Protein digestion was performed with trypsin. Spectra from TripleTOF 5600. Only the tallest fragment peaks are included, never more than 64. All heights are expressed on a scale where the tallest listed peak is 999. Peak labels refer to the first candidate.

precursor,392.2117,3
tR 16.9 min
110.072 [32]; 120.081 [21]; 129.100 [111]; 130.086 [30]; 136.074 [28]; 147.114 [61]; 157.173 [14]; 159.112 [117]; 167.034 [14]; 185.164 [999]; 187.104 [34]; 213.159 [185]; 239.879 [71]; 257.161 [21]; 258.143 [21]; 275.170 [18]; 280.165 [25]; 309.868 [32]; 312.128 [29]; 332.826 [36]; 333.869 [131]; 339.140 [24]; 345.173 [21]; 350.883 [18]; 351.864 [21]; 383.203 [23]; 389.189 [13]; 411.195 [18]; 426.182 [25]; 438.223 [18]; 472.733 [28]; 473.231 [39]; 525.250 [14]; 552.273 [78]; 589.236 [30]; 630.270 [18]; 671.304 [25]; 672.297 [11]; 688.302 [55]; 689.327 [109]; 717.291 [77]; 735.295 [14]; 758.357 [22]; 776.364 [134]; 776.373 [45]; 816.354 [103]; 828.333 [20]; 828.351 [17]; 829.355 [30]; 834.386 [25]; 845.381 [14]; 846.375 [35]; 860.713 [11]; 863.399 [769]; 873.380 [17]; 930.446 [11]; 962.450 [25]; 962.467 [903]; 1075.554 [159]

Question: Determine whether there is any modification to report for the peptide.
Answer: No modifications to list.

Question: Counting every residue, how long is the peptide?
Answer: The peptide has 10 residues.

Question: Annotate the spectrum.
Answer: 147.11: y1 +K; 275.17: y2 +Q; 552.27: y4 +NY; 689.33: y5 +H; 345.17: y5(2+); 776.36: y6 +S; 863.40: y7 +S; 962.47: y8 +V; 1075.55: y9 +I; 213.16: b2 +VI; 129.10: y1-H2O; 130.09: y1-NH3; 257.16: y2-H2O; 258.14: y2-NH3; 672.30: y5-NH3; 758.36: y6-H2O; 845.38: y7-H2O; 846.38: y7-NH3; 472.73: y8-H2O(2+); 473.23: y8-NH3(2+); 185.16: a2; 312.13: int(SSH); 339.14: int(SHN); 411.20: int(VSSH); 110.07: imm H; 136.07: imm Y

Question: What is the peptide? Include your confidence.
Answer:
1) VIVSSHNYQK - secure, 99%

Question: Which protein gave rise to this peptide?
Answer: shikimate dehydrogenase (NADP(+)) (E6C27_scaffold243G004420, A0A5A7TS71), residues 240 to 249; it is shared, with other genes numbering 1.

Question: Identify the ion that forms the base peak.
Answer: You are looking at a2 at m/z 185.164, which corresponds to the first 2 residues (VI), charge 1+, minus CO.

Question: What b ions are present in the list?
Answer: b2.

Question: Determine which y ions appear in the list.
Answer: y1, y2, y4, y5, y6, y7, y8 and y9.